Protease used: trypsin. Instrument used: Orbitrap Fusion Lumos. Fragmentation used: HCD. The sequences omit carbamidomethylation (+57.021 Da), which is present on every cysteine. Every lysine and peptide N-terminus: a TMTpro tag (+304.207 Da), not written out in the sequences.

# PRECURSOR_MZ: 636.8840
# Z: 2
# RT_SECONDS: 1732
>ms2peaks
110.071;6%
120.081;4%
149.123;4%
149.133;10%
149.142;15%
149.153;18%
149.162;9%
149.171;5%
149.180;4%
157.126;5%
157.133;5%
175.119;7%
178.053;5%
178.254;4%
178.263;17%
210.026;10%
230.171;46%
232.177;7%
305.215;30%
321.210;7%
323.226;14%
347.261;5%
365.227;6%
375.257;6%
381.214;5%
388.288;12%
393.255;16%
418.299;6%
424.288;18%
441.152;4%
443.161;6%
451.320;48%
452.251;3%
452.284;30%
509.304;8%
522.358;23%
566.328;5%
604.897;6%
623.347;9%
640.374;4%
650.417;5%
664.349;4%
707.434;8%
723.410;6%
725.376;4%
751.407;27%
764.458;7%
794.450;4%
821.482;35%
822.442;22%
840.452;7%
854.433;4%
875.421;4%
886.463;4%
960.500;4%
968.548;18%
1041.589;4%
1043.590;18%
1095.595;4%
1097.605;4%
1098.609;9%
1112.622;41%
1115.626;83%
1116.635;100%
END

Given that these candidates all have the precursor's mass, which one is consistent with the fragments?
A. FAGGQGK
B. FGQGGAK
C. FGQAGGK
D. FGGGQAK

D. Matched b and y ions: 4 for A, 8 for B, 6 for C and 12 for D.

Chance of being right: 99%
What each peak is:
| m/z | ion |
|---|---|
| 451.32 | y1 |
| 522.36 | y2 |
| 650.42 | y3 |
| 707.43 | y4 |
| 764.46 | y5 |
| 821.48 | y6 |
| 452.28 | b1 |
| 509.30 | b2 |
| 566.33 | b3 |
| 623.35 | b4 |
| 751.41 | b5 |
| 822.44 | b6 |
| 424.29 | a1 |
| 723.41 | a5 |
| 794.45 | a6 |
| 120.08 | F immonium |
| 305.22 | cleaved tag |